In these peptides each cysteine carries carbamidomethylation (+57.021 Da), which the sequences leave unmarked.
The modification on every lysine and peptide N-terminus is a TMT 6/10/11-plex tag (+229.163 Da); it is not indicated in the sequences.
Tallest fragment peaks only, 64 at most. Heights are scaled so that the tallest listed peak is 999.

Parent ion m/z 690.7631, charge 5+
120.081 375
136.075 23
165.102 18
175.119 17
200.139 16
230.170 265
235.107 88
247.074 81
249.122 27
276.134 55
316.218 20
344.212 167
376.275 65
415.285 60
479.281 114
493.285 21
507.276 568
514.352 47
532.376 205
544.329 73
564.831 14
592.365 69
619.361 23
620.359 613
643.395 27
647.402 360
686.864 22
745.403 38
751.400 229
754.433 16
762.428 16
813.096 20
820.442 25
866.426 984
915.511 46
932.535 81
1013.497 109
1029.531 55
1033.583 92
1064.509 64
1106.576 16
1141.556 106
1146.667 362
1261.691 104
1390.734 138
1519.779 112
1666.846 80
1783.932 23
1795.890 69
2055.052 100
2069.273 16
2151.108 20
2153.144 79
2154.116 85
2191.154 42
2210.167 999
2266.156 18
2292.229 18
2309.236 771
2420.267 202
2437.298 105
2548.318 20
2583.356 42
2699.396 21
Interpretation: NYIMDFQVGKEFEEDLTGIDDRK
Probability correct: 99%
Other contenders: none
Elemental formula: C145[13C]12H244N33[15N]3O48S | Error: -0.1 ppm | Cleavages seen: 21 of 22 | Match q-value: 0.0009 | Species: Homo sapiens | Stretches of unproven order: G18-I19
Peaks accounted for:
immonium F	120.08
immonium Y	136.08
cleaved tag	230.17
int(MD)	247.07
int(FQ)	276.13
a1	316.22
b1	344.21
y1	376.28
int(GK)	415.29
a2	479.28
b2	507.28
int(VGK)	514.35
y2	532.38
int(GKE)	544.33
y8-H2O++	564.83
a3	592.37
b3	620.36
int(VGKE)	643.40
y3	647.40
y10-H2O++	686.86
y4-NH3	745.40
b4	751.40
y4	762.43
y17+++	813.10
b5	866.43
y6-NH3	915.51
y6	932.54
b6	1013.50
y7	1033.58
b7	1141.56
y8	1146.67
y9	1261.69
y10	1390.73
y11	1519.78
y12	1666.85
b11	1783.93
y13	1795.89
y14	2153.14
y15	2210.17
y16	2309.24
y17-NH3	2420.27
y17	2437.30
y19	2699.40

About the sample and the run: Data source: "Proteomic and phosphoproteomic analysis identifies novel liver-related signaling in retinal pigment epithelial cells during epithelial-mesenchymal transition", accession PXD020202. Organism(s): Homo sapiens. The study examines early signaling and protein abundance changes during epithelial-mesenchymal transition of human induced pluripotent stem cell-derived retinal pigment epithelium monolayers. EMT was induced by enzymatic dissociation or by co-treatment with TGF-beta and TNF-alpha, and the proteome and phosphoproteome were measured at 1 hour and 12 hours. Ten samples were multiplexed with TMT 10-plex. Protease used: trypsin. Instrument = Q Exactive. Multiply charged fragments may be listed at their singly charged m/z, since the data were charge-deconvoluted.